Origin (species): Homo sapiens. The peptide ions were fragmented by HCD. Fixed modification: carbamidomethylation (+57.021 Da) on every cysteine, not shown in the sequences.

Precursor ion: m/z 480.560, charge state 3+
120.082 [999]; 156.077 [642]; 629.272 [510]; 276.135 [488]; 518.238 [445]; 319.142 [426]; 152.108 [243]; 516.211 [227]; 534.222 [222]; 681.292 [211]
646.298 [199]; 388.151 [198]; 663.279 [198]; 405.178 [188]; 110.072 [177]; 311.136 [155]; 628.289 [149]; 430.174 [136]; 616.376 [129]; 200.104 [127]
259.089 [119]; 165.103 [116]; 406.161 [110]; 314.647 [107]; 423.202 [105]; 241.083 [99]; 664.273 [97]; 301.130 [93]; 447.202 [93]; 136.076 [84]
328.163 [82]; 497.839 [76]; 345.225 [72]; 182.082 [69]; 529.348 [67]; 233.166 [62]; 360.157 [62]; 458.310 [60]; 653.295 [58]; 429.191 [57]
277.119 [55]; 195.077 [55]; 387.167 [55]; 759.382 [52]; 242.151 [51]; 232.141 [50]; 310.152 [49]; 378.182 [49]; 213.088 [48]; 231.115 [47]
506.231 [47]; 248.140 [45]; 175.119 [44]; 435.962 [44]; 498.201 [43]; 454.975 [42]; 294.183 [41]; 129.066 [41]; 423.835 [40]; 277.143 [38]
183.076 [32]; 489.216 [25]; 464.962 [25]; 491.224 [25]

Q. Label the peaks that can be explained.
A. 156.077: y1; 319.142: y2; 447.202: y3; 518.238: y4; 646.298: y5; 759.382: y6; 406.161: b3; 534.222: b4; 681.292: b5; 301.130: y2-18; 429.191: y3-18; 430.174: y3-17; 629.272: y5-17; 241.083: b2-18; 388.151: b3-18; 516.211: b4-18; 663.279: b5-18; 653.295: a5; 200.104: internal-QA; 242.151: internal-LQ; 248.140: internal-FQ-28; 276.135: internal-FQ; 277.119: internal-EF; 328.163: internal-QAQ; 387.167: internal-EFQ-18; 405.178: internal-EFQ; 423.202: internal-FQF; 491.224: internal-QAQY; 110.072: imm. H; 120.082: imm. F; 136.076: imm. Y

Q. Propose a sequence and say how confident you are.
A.
1. EEFQFLQAQYH 99%